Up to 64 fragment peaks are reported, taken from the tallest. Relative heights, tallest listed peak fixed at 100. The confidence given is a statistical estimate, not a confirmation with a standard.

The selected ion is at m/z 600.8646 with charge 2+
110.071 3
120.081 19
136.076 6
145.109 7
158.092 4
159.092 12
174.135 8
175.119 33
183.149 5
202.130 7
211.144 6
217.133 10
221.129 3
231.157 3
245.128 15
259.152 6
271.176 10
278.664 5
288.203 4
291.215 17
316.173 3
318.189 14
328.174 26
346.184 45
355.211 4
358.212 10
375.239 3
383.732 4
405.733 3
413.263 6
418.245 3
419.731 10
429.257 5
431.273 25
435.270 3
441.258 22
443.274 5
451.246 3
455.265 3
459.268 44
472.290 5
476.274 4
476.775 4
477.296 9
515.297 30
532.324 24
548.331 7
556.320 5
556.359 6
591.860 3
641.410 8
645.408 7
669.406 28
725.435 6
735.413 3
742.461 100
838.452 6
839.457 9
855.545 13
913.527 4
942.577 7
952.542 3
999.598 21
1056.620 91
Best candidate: [+144.1021]-GGSLPLPFLR, 0.99
Molecular formula: C54[13C]3H93N14[15N]O13
Calculated mass: 1199.7148 Da
Share of listed intensity explained: 71%
Backbone bonds with an ion: 9 of 9
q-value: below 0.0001
Source protein: Beta-1,4 N-acetylgalactosaminyltransferase 1 (B4galnt1, Q09200)
Location: 86-95
Taxon: Mus musculus
Residues whose order the peaks leave open: none
Identified fragments: y1 = 175.119 | y2 = 288.203 | y3 = 435.270 | y4 = 532.324 | y5 = 645.408 | y6 = 742.461 | y7 = 855.545 | y8 = 942.577 | y9 = 999.598 | b1 = 202.130 | b2 = 259.152 | b3 = 346.184 | b4 = 459.268 | b5 = 556.320 | b6 = 669.406 | b8 = 913.527 | y1-NH3 = 158.092 | y2-NH3 = 271.176 | y3-NH3 = 418.245 | y4-NH3 = 515.297 | y6-NH3 = 725.435 | b3-H2O = 328.174 | b4-H2O = 441.258 | a1 = 174.135 | a2 = 231.157 | a3 = 318.189 | a4 = 431.273 | a6 = 641.410 | p-H2O^2 = 591.860 | int(LP-CO) = 183.149 | int(LP) = 211.144 | int(PF-CO) = 217.133 | int(PF) = 245.128 | int(LPF) = 358.212 | int(PLPF) = 455.265 | Imm-F = 120.081 | intact tag = 145.109

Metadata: The sample is from Mus musculus. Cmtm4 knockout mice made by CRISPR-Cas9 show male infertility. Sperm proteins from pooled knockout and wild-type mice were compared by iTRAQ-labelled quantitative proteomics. The sample: material: sperm; itraq mix: Cmtm4 knockout and wild type. Digested with trypsin. The data come from Q Exactive.